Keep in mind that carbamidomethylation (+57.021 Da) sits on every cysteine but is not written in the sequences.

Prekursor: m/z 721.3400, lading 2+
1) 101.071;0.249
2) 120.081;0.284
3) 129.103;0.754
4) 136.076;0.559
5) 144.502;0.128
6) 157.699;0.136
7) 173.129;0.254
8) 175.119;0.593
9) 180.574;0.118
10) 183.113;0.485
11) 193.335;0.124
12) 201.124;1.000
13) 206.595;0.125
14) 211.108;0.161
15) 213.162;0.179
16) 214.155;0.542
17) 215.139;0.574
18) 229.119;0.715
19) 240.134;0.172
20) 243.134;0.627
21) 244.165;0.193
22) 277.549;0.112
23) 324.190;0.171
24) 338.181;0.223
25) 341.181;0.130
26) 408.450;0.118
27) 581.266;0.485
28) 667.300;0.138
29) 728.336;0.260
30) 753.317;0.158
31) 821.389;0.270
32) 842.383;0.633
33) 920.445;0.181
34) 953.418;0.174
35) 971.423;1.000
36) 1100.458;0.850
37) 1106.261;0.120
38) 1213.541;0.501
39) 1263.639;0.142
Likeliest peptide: EVLEENFGGEYR (90%)
Elemental formula: C63H92N16O23; Theoretical neutral mass: 1440.6521 Da; Mass error: +9.2 ppm; Bond coverage: 8 of 11; Neutral mass: 1440.665 Da; Order not fixed by the main ion series: E1-V2, G8-E10
What each peak is: imm F at 120.081 | imm Y at 136.076 | y1 at 175.119 | a2 at 201.124 | b2-H2O at 211.108 | int VL at 213.162 | int LE-CO at 215.139 | b2 at 229.119 | int LE at 243.134 | b3-H2O at 324.190 | y2 at 338.181 | y5 at 581.266 | y6 at 728.336 | y7 at 842.383 | y8-H2O at 953.418 | y8 at 971.423 | y9 at 1100.458 | y10 at 1213.541

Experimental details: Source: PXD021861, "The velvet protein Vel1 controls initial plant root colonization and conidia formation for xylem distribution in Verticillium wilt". The sample originates from Verticillium dahliae JR2. Experimental condition: strain: JR2; material: mycelium; medium: potato dextrose medium; time: 72 h growth; extract: GFP-Trap affinity pull-down. The digesting enzyme was trypsin. The mass spectrometer was Q Exactive HF. Processing: isotope clusters collapsed and converted to charge 1; other peaks left as measured.